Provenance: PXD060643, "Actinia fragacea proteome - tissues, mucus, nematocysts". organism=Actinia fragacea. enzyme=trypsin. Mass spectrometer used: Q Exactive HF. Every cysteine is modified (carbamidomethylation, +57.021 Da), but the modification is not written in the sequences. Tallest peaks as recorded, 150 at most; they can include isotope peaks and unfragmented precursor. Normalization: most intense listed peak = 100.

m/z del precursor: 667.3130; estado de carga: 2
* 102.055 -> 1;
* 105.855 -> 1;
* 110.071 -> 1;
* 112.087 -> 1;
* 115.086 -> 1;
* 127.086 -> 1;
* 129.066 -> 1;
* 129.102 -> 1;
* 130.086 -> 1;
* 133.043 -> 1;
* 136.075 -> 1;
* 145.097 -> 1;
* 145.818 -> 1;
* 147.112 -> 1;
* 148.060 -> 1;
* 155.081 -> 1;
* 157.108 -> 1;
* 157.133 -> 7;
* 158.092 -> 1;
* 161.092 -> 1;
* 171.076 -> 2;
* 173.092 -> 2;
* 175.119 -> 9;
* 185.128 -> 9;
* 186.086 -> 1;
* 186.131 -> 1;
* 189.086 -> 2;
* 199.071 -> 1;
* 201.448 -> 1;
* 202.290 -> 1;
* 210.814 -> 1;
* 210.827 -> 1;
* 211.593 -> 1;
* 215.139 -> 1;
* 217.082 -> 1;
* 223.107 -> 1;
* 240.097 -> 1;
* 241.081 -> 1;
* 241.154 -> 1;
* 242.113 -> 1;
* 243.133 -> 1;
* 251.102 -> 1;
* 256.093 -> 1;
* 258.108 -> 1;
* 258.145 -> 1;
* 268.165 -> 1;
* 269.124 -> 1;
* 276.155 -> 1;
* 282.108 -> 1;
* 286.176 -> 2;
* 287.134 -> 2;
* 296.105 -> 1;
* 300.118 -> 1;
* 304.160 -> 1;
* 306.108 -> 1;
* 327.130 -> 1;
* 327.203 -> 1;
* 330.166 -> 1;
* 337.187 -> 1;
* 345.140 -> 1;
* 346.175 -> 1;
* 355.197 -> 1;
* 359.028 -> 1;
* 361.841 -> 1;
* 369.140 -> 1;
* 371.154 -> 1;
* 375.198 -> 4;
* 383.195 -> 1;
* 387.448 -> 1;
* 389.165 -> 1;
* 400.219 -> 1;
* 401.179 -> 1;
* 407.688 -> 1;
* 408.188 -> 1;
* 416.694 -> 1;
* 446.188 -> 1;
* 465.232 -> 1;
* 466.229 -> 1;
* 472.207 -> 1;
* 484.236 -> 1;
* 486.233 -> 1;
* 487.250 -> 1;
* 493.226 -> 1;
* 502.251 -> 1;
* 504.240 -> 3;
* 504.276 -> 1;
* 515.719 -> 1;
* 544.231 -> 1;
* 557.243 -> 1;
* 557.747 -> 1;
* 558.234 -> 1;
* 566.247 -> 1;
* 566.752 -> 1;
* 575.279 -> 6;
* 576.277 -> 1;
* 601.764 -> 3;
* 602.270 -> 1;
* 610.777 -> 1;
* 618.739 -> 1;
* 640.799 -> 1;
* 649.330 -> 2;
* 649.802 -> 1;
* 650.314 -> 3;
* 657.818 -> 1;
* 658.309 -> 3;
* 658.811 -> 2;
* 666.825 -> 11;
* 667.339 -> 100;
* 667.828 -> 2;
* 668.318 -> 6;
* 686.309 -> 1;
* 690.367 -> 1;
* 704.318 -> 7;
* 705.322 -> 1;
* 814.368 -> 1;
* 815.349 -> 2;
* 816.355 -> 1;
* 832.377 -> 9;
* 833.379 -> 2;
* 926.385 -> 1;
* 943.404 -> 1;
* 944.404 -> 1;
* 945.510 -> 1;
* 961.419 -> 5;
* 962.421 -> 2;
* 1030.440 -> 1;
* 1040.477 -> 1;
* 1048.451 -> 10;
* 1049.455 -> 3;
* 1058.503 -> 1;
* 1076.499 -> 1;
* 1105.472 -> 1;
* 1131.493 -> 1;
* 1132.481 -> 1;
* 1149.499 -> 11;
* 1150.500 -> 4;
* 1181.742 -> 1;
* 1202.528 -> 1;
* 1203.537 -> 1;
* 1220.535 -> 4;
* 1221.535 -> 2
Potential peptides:
1) IATSEQEAEAER - secure
Theoretical neutral mass: 1332.6157 Da | Precursor mass error: -3.2 ppm | Share of listed intensity explained: 48% | From protein: E1 ubiquitin-activating enzyme (LOC116294644, A0A6P8HP33) | Residues: 810-821 | Observed mass: 1332.611 Da
Labelled peaks:
- 102.06: imm(E)
- 112.09: imm(R-NH3)
- 145.10: int AT-CO
- 155.08: int AT-H2O
- 157.11: y1-H2O
- 157.13: a2
- 158.09: y1-NH3
- 161.09: int TS-CO
- 171.08: int TS-H2O
- 173.09: int AT
- 175.12: y1
- 185.13: b2
- 186.13: b2 isotope
- 189.09: int TS
- 199.07: int SE-H2O
- 217.08: int SE
- 240.10: int EQ-H2O
- 258.11: int EQ
- 268.17: b3-H2O
- 286.18: b3
- 287.13: y2-NH3
- 304.16: y2
- 327.13: int SEQ-H2O
- 345.14: int SEQ
- 355.20: b4-H2O
- 375.20: y3
- 389.17: int ATSE
- 407.69: y7-H2O²⁺
- 408.19: y7-H2O²⁺ isotope
- 416.69: y7²⁺
- 446.19: int TSEQ
- 472.21: y8-H2O²⁺
- 484.24: b5-H2O
- 486.23: y4-H2O
- 502.25: b5
- 504.24: y4
- 515.72: y9-H2O²⁺
- 566.25: y10-H2O²⁺
- 566.75: y10-H2O²⁺ isotope
- 575.28: y5
- 576.28: y5 isotope
- 601.76: y11-H2O²⁺
- 602.27: y11-H2O²⁺ isotope
- 610.78: y11²⁺
- 658.31: p-H2O²⁺
- 658.81: p-H2O²⁺ isotope
- 686.31: y6-H2O
- 704.32: y6
- 705.32: y6 isotope
- 814.37: y7-H2O
- 815.35: y7-NH3
- 816.36: y7-NH3 isotope
- 832.38: y7
- 833.38: y7 isotope
- 943.40: y8-H2O
- 944.40: y8-H2O isotope
- 961.42: y8
- 962.42: y8 isotope
- 1030.44: y9-H2O
- 1048.45: y9
- 1049.46: y9 isotope
- 1131.49: y10-H2O
- 1132.48: y10-NH3
- 1149.50: y10
- 1150.50: y10 isotope
- 1202.53: y11-H2O
- 1203.54: y11-H2O isotope
- 1220.54: y11
- 1221.54: y11 isotope